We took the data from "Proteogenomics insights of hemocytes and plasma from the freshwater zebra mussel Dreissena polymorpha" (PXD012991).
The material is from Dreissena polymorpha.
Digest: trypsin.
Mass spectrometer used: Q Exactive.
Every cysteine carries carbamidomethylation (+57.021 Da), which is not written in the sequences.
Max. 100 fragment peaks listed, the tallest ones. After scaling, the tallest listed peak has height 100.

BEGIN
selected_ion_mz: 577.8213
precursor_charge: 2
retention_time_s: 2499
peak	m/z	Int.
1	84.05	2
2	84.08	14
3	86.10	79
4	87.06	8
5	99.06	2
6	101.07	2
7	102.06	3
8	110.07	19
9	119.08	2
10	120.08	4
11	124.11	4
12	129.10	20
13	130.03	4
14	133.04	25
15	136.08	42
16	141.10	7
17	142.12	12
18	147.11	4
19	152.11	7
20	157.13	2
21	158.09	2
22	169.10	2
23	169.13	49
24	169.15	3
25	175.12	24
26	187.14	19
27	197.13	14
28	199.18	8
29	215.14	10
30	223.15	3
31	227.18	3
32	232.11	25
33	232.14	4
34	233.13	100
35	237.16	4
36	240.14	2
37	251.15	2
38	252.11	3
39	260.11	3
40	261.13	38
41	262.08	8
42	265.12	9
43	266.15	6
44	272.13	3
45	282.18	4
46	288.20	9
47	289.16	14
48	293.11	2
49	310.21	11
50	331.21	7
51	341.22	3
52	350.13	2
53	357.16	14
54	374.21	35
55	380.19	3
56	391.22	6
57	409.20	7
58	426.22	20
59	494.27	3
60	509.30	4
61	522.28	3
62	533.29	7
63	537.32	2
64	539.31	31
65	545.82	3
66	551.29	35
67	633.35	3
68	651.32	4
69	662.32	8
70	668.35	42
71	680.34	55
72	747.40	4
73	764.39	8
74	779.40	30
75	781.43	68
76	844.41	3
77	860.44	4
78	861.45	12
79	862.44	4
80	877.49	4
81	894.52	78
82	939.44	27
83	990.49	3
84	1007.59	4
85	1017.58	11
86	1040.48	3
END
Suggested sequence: M(+15.99)ILLEIHNR [confident, 99%]
Chemical formula: C50H87N15O14S
Calculated mass: 1153.6278 Da
Bond coverage: 8 of 8
Assigned peaks: 84.05 imm E-18; 86.10 imm L/I; 87.06 imm N; 102.06 imm E; 110.07 imm H; 158.09 y1-17; 175.12 y1; 197.13 b2-64; 199.18 internal IL-28; 223.15 internal IH-28; 227.18 internal IL; 233.13 a2; 251.15 internal IH; 252.11 internal HN; 261.13 b2; 272.13 y2-17; 289.16 y2; 310.21 b3-64; 374.21 b3; 380.19 internal EIH; 391.22 y6(2+); 409.20 y3-17; 426.22 y3; 522.28 y4-17; 539.31 y4; 545.82 precursor-64(2+); 651.32 y5-17; 668.35 y5; 781.43 y6; 877.49 y7-17; 894.52 y7; 1007.59 y8